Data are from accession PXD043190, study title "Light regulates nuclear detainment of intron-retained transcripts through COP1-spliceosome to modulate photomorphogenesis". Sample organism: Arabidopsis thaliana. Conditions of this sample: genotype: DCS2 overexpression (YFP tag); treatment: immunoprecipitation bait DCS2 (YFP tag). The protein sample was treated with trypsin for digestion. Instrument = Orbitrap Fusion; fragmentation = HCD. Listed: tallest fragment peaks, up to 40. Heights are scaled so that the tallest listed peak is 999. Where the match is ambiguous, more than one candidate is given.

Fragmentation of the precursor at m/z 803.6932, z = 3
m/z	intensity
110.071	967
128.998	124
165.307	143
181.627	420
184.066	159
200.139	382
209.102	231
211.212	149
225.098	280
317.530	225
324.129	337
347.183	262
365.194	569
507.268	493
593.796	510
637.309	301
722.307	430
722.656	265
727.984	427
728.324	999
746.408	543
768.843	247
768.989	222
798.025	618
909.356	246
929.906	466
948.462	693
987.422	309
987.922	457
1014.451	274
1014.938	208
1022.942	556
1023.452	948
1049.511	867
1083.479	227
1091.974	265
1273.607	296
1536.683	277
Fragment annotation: 110.07 Imm-H, 200.14 a2, 209.10 internal HA, 225.10 internal SH, 324.13 internal HAD, 347.18 b3-H2O, 365.19 b3, 593.80 y10++, 637.31 y11++, 722.31 b13-H2O++, 727.98 y19+++, 728.32 y19+++ 13C, 746.41 y6, 798.03 p-NH3+++, 929.91 y16++, 948.46 y8, 987.42 y17++, 987.92 y17++ 13C, 1014.45 y18-NH3++, 1022.94 y18++, 1023.45 y18++ 13C, 1049.51 y9, 1273.61 y11
Candidate peptides:
#1 NLHADAHDFDSHTSDLEEISR (0.90)
Molecular formula: C100H149N31O39
Precursor error: -2.1 ppm
Specificity: one end was not made by the enzyme
Residues whose order the peaks leave open: N1-L2, A6-D10, S14-D15, L16-R21